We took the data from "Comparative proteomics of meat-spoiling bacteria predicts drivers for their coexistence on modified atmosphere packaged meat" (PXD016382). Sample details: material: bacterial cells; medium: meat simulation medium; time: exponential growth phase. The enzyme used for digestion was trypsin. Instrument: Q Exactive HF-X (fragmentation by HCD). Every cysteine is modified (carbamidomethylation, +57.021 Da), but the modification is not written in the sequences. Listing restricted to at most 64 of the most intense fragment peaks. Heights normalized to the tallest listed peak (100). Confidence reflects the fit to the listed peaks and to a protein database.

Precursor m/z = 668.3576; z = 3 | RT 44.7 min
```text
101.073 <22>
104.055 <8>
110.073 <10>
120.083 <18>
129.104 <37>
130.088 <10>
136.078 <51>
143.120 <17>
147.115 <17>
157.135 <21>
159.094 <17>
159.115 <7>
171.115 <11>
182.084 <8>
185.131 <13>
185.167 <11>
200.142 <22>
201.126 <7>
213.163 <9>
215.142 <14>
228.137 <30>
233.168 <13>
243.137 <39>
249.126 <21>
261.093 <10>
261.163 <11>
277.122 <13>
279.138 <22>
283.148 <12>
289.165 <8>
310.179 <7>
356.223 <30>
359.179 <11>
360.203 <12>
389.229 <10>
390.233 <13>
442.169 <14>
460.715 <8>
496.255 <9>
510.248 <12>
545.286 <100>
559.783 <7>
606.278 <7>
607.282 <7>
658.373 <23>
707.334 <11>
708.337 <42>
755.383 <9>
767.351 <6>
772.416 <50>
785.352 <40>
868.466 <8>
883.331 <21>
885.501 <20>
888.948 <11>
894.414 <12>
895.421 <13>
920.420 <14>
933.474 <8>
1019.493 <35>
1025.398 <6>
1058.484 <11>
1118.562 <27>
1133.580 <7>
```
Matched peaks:
y3	289.165
y4	360.203
y6	545.286
y7	658.373
y8	772.416
y9	885.501
b2	185.131
b6	708.337
b8	920.420
b8^2	460.715
b9	1019.493
b9^2	510.248
b10	1118.562
b10^2	559.783
y8-17	755.383
y9-17	868.466
a2	157.135
immonium Q	101.073
immonium H	110.073
Matches:
  AIEEHQPDVVLNIGQAGGR, 99%
Elemental formula: C85H139N27O29 | Intensity explained: 39% | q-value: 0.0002 | Protein: Pyrrolidone-carboxylate peptidase (pcp, A0AAW9JSJ0) | Precursor neutral mass: 2002.051 Da